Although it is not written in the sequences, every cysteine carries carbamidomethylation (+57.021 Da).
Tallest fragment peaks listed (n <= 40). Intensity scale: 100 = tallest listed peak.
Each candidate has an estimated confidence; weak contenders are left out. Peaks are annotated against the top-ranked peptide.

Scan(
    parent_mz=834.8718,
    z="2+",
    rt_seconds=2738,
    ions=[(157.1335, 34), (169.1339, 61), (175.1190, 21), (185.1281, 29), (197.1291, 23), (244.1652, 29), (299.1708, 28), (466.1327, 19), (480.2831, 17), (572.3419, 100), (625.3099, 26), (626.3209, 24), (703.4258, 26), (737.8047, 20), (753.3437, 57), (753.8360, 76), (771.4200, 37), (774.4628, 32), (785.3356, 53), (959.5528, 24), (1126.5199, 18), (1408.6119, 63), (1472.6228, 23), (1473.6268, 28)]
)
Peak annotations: 1408.61 = y_13-64, 169.13 = a_2, 753.34 = y_14-64(2+), 785.34 = y_14(2+), 1473.63 = y_13 13C, 625.31 = y_5, 1472.62 = y_13, 197.13 = b_2, 175.12 = y_1
Top hit: VPPADNTSM(ox)DGYVMR (confidence 90%)
Formula: C69H109N19O25S2
Precursor mass error: +0.4 ppm
Matched intensity: 41%
Backbone bonds with an ion: 4 of 14
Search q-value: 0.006
Protein: Molybdopterin molybdenumtransferase (moeA, Q1LLY3)
Observed mass: 1667.729 Da

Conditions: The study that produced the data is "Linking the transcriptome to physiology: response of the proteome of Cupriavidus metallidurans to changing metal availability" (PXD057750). Origin (species): Cupriavidus metallidurans CH34. Experimental condition: medium: Tris-buffered mineral salt medium with sodium gluconate. Cleaved with trypsin. Fragmentation: HCD; instrument: Orbitrap Exploris 480.